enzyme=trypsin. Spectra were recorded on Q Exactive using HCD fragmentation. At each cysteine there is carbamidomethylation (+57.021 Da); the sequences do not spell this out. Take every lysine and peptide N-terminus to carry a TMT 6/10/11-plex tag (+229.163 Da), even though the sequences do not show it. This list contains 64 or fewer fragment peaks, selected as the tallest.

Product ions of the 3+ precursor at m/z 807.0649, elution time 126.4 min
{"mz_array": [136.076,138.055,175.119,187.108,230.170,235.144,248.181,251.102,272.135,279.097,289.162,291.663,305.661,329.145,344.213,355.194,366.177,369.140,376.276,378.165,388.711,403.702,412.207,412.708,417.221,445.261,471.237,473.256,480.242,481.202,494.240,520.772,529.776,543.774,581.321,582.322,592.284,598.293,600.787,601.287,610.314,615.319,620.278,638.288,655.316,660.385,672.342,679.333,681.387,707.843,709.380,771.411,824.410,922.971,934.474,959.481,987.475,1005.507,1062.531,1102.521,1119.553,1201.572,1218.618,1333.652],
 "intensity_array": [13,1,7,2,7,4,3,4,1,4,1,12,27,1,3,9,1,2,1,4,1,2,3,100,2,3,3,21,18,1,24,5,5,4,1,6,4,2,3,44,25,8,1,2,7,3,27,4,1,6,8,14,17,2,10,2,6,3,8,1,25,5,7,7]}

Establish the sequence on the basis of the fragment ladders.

With a charge of 3+, the precursor at m/z 807.0649 amounts to 2418.173 Da as a neutral molecule.

y ladder, starting at 19.018 for water plus a proton, read from the C-terminus:
y1 175.119: +156.101 = R
y2 289.162: +114.043 = N
y3 417.221: +128.059 = Q
y5 615.319: +198.098 = a gap that may be P + T (this step gives no order)
y6 672.342: +57.023 = G
y7 771.411: +99.069 = V
y8 934.474: +163.063 = Y
y9 1005.507: +71.033 = A
y10 1062.531: +57.024 = G
y11 1119.553: +57.022 = G
y12 1218.618: +99.065 = V
y13 1333.652: +115.034 = D
Interval from the last y ion to the full peptide (MH+): 1085.53 = a stretch that the mass alone does not identify

Take a proton (1.007) as the start and read the b series from the N-terminus:
b1 344.213: +343.206 = N with the terminal +229.16
b2 473.256: +129.043 = E
b3 610.314: +137.058 = H
b4 709.380: +99.066 = V
b5 824.410: +115.030 = D
b6 987.475: +163.065 = Y
b8 1201.572: +214.097 = a gap that may be D + V (this step gives no order)

Across the two ladders, b 987.475 to the complement of y 1333.652: 99.06 = V

Result: NEHVDYVDVGGAYVG(198.098 Da)QNR, incomplete where a mass is shown.

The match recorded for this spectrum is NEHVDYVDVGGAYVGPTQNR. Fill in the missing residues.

The gap of 198.098 is PT, calculated 198.100.
Total: 2418.177 Da calculated, 2418.173 Da from the precursor.

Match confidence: confident
Ions assigned:
136.076,imm(Y)
175.119,y1
230.170,cleaved tag
251.102,int(DY-CO)
272.135,y2-NH3
279.097,int(DY)
289.162,y2
305.661,b3²⁺
329.145,int(DVGG)
344.213,b1
355.194,b4²⁺
366.177,int(EHV)
378.165,int(VDY)
403.702,b5-H2O²⁺
412.708,b5²⁺
417.221,y3
445.261,a2
473.256,b2
481.202,int(EHVD)
494.240,b6²⁺
543.774,b7²⁺
582.322,a3
592.284,b8-H2O²⁺
598.293,y5-NH3
601.287,b8²⁺
610.314,b3
615.319,y5
655.316,y6-NH3
672.342,y6
679.333,b10²⁺
681.387,a4
707.843,b11²⁺
709.380,b4
771.411,y7
824.410,b5
934.474,y8
959.481,a6
987.475,b6
1005.507,y9
1062.531,y10
1102.521,y11-NH3
1119.553,y11
1201.572,b8
1218.618,y12
1333.652,y13